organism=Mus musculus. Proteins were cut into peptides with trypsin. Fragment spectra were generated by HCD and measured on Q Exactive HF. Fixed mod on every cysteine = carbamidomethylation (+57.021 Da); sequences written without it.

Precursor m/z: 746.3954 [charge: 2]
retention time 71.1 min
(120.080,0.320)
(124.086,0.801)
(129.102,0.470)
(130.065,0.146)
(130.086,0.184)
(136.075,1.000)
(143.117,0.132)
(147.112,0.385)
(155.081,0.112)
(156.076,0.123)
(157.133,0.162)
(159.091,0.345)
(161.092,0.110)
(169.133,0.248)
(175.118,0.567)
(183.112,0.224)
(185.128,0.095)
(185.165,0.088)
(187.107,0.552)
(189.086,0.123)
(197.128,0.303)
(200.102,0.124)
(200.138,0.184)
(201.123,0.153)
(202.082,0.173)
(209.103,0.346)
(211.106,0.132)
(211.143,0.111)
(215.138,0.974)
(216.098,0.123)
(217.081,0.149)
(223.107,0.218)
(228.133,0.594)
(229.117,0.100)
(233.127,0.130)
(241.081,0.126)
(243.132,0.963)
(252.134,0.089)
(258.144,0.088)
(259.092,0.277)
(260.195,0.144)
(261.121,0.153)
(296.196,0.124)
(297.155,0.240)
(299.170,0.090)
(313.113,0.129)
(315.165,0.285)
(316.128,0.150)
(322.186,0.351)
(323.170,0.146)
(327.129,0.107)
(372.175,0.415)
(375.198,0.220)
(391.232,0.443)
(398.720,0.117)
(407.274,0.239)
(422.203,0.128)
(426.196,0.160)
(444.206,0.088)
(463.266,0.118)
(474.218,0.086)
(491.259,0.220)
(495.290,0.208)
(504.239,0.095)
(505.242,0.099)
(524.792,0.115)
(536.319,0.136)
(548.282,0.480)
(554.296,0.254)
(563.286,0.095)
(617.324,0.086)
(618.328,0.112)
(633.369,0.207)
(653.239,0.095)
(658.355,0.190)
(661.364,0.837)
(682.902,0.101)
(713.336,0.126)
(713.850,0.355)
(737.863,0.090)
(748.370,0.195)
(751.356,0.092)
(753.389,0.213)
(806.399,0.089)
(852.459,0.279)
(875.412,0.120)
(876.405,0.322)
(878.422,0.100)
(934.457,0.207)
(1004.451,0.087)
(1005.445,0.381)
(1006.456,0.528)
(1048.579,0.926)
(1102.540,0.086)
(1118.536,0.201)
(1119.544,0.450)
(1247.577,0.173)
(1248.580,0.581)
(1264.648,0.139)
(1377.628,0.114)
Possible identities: {"LNSEPVVAQYPFK": "99%"}
PTMs: none
Chemical formula: C70H106N16O20
Theoretical neutral mass: 1490.7769 Da
Precursor error: -0.5 ppm
Backbone bonds with an ion: 8 of 12
Organism: Mus musculus
Explained peaks: 120.08: immonium F | 129.10: y1-H2O | 130.09: y1-NH3 | 136.08: immonium Y | 147.11: y1 | 200.14: a2 | 211.11: b2-NH3 | 228.13: b2 | 296.20: internal PVV | 297.16: b3-H2O | 299.17: internal VAQ | 315.17: b3 | 391.23: y3 | 426.20: b4-H2O | 444.21: b4 | 495.29: internal PVVAQ | 524.79: y9^2 | 554.30: y4 | 658.36: internal PVVAQY | 753.39: y6 | 852.46: y7 | 1048.58: y9 | 1264.65: y11